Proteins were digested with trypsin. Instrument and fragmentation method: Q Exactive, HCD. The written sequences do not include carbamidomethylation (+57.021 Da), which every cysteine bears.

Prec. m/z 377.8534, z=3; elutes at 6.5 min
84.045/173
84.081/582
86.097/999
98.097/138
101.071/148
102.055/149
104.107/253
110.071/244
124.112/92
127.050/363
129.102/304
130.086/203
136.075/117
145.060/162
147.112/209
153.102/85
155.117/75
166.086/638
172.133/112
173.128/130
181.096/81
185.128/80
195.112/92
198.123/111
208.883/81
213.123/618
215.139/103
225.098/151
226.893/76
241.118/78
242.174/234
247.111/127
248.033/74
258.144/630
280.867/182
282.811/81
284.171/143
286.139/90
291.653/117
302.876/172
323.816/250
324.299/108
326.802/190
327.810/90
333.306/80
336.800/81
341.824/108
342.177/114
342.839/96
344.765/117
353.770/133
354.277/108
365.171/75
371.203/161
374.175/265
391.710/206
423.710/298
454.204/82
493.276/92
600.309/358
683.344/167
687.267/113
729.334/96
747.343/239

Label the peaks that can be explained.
[(84.045, "Imm-Q-17"), (84.081, "Imm-K-17"), (86.097, "Imm-L/I"), (101.071, "Imm-Q"), (110.071, "Imm-H"), (129.102, "y1-18"), (130.086, "y1-17"), (145.060, "a2"), (147.112, "y1"), (258.144, "a3"), (282.811, "y7^3"), (284.171, "y2"), (286.139, "b3"), (291.653, "y5-18^2"), (342.177, "y6-64^2"), (365.171, "y6-18^2"), (371.203, "y3"), (374.175, "y6^2"), (391.710, "y7-64^2"), (423.710, "y7^2"), (454.204, "int TQSH"), (600.309, "y5"), (683.344, "y6-64"), (729.334, "y6-18"), (747.343, "y6")]

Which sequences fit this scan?
GDIVM(ox)TQSHK, very strong